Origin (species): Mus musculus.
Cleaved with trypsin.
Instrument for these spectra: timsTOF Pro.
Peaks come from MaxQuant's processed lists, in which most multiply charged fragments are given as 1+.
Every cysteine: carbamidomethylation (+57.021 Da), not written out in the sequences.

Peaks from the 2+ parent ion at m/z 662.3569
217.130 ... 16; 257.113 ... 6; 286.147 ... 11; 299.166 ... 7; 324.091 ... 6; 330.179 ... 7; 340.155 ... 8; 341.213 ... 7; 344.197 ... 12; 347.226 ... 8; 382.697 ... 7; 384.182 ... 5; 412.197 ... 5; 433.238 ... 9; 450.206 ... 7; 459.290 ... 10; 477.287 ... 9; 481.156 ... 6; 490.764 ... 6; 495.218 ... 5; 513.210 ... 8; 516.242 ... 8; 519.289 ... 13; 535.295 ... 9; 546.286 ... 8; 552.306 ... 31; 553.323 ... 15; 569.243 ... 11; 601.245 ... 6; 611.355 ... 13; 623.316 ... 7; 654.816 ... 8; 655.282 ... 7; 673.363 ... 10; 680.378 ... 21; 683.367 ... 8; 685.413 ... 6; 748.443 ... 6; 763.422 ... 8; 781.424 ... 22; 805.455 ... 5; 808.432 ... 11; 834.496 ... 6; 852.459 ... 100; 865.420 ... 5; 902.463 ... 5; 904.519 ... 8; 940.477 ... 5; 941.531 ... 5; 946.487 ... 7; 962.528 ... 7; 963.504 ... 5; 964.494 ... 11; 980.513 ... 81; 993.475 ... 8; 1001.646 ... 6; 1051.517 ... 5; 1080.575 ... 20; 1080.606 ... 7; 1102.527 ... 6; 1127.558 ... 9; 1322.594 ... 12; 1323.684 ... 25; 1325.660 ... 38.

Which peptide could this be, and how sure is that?
MLVQATQTIYR (0.99)

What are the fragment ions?
344.20 -> b3 | 382.70 -> y6-NH3++ | 490.76 -> y8++ | 535.30 -> y4-NH3 | 552.31 -> y4 | 680.38 -> y5 | 763.42 -> y6-H2O | 781.42 -> y6 | 852.46 -> y7 | 963.50 -> y8-NH3 | 980.51 -> y8

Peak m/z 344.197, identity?
Ion: b3. m/z: 344.197. Corresponds to the first 3 residues (MLV), charge 1+.